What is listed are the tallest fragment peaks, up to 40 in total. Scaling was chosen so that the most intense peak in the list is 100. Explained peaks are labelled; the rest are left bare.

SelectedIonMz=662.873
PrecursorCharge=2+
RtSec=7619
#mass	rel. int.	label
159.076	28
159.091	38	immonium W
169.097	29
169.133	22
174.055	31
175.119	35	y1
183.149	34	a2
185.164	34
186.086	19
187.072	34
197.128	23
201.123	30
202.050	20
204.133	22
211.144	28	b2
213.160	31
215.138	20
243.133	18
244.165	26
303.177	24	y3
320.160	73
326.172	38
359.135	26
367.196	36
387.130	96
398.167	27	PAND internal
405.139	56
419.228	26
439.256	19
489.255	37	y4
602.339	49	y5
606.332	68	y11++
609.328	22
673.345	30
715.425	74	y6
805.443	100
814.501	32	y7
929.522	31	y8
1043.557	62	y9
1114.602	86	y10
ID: LPANDVLLWGAR
Chance of being right: 99%
Matched intensity: 41% | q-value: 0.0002 | Cleavage: one end was not made by the enzyme | Order taken from the database: G10-A11

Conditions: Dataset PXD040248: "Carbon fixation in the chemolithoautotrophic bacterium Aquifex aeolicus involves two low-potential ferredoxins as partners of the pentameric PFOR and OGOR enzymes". The sample was obtained from Aquifex aeolicus. Sample details: strain: VF5; material: cells; medium: SME mineral medium with thiosulfate under H2/CO2; time: late exponential phase; extract: total protein extract (5% SDS), S-Trap digestion. Enzyme used for proteolysis: trypsin. Which instrument and fragmentation? Q Exactive and HCD.